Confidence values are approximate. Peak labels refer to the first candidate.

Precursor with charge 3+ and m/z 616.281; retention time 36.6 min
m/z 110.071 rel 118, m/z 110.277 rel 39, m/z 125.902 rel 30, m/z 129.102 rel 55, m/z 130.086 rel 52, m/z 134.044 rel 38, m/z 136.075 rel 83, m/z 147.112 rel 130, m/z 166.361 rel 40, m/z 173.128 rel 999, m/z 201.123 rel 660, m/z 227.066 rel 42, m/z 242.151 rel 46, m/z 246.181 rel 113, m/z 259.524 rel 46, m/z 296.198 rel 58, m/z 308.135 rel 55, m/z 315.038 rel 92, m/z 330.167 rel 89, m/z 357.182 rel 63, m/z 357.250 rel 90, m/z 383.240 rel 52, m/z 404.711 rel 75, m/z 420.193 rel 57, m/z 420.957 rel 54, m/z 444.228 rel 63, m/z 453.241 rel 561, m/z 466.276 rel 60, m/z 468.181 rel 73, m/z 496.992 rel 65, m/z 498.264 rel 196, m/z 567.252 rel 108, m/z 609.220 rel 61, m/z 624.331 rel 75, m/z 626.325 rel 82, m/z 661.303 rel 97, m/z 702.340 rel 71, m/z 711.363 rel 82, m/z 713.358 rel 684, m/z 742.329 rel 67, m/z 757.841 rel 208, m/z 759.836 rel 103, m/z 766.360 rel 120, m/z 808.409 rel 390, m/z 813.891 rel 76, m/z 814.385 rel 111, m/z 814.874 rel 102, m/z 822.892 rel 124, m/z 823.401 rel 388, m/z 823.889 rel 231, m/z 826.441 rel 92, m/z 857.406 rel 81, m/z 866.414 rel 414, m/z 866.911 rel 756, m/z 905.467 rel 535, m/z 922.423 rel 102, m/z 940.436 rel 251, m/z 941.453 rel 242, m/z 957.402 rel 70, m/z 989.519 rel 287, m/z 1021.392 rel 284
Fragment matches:
147.112 y1
246.181 y2
383.240 y3
498.264 y4
626.325 y5
713.358 y6
357.182 y6(2+)
826.441 y7
201.123 b2
330.167 b3
1021.392 b8
129.102 y1-H2O
130.086 y1-NH3
173.128 a2
468.181 int(SQDH)
110.071 Imm-H
136.075 Imm-Y
Putative IDs:
  TVEHM[Oxidation]YEDISQDHVK	0.99
Calculated monoisotopic mass: 1845.8203 Da
Matched intensity: 36%
Organism: Homo sapiens
Neutral mass: 1845.821 Da

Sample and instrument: Origin (species): Homo sapiens. Fragmentation mode: HCD.